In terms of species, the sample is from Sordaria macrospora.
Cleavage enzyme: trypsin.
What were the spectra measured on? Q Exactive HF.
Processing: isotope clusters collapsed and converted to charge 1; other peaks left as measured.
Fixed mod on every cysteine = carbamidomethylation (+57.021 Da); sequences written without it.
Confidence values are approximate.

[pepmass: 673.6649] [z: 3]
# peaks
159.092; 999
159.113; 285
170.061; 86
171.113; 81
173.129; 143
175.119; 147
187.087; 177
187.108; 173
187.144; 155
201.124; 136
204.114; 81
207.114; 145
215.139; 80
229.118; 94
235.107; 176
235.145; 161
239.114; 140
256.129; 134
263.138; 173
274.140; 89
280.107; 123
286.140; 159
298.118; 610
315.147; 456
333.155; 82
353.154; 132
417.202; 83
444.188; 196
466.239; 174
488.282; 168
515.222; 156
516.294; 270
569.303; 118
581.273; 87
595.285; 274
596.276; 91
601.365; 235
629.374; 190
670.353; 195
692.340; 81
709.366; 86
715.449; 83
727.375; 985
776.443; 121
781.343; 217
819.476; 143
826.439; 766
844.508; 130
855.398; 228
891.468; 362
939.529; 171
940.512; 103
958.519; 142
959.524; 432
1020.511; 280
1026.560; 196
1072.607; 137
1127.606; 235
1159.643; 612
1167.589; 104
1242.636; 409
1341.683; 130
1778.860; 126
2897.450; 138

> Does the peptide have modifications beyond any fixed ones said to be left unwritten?
Yes (acetylation on the N-terminus).

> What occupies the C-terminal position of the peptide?
Lysine, i.e. K.

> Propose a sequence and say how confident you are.
1. [Acetyl]-SWQAYVDTSLVGTGHLDK (prob. 0.99)

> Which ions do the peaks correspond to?
imm(W) = 159.092, b2-H2O = 298.118, int(GTGH) = 353.154, b3 = 444.188, b4 = 515.222, y5 = 569.303, y6 = 670.353, y7-H2O = 709.366, y7 = 727.375, y8 = 826.439, y9 = 939.529, y10 = 1026.560, y11 = 1127.606, y12 = 1242.636, y13 = 1341.683

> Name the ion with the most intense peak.
Ion imm(W) is the peak at m/z 159.092: the immonium ion of tryptophan.

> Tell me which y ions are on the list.
y5, y6, y7, y8, y9, y10, y11, y12 and y13.

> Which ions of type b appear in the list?
b3 and b4.

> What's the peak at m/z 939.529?
At m/z 939.529 the ion is y9, which denotes the last 9 residues (LVGTGHLDK), charge 1+.